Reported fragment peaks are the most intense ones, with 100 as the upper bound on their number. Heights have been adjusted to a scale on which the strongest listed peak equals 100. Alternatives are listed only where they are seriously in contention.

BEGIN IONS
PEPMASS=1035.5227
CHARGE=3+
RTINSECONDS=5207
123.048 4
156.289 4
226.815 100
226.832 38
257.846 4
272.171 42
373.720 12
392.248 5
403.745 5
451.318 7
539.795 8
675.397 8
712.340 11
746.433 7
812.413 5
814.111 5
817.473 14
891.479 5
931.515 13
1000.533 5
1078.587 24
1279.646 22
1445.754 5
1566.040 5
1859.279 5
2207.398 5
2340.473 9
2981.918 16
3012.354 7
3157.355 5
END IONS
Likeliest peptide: [+304.2071]-AGIEAANFPFC[+57.0215]TIEPNTGVVPMPDPR (very likely)
Molecular formula: C132[13C]7H215N33[15N]2O41S2 | Error: +1.0 ppm | Bonds covered: 8 of 25 | Precursor neutral mass: 3103.546 Da
Peak identities:
  272.171 y2
  712.340 y6
  1279.646 y12
  675.397 b4
  746.433 b5
  817.473 b6
  931.515 b7
  1078.587 b8

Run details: Peptides were produced with trypsin as the protease. Instrument: Orbitrap Fusion Lumos.